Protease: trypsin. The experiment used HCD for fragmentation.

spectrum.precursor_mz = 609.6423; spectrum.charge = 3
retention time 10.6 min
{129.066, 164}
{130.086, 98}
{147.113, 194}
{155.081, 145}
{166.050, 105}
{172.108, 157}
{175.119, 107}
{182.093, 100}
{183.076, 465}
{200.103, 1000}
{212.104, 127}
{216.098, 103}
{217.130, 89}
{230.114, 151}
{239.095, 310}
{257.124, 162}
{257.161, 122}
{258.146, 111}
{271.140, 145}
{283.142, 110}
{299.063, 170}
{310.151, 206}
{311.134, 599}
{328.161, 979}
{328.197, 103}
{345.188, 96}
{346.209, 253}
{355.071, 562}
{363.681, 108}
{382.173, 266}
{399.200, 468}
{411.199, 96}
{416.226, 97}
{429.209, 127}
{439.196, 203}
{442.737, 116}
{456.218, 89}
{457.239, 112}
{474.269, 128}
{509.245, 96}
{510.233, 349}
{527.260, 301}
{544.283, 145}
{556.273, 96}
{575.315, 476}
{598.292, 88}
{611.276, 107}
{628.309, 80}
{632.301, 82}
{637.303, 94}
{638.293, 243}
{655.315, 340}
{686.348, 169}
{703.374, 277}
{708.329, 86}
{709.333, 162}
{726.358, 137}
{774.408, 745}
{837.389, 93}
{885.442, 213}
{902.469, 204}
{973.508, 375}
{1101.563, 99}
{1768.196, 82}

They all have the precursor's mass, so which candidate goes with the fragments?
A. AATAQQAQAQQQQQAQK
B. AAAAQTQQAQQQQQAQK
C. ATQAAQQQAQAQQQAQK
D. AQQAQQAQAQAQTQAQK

Candidate D: AQQAQQAQAQAQTQAQK. Matches among the b and y ions: 3 for A, 3 for B, 3 for C and 15 for D.

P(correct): 85%
Other contenders: QAQAQQAQAQAQTQAQK (confidence 15%)
Marked peaks (first sequence):
b2: 200.103
b3: 328.161
y7: 774.408
b3-NH3: 311.134
y5: 575.315
b4: 399.200
b2-NH3: 183.076
y9: 973.508
b5-NH3: 510.233
b6: 655.315
b5: 527.260
y6: 703.374
b4-NH3: 382.173
y3: 346.209
b6-NH3: 638.293
y8-NH3: 885.442
b3-H2O: 310.151
y8: 902.469
y1: 147.113
y6-NH3: 686.348
QQ internal: 257.124
b7-NH3: 709.333
a2: 172.108
QT internal: 230.114
AQA internal: 271.140
b7: 726.358
y4: 474.269
QT-H2O internal: 212.104
QAQT internal: 429.209
y2-H2O: 257.161
y8-H2O++: 442.737
y4-NH3: 457.239
y2-NH3: 258.146
y3-H2O: 328.197
b2-H2O: 182.093
y10: 1101.563
y1-NH3: 130.086
b5-H2O: 509.245
b6-H2O: 637.303
b8-NH3: 837.389
QQAQ internal: 456.218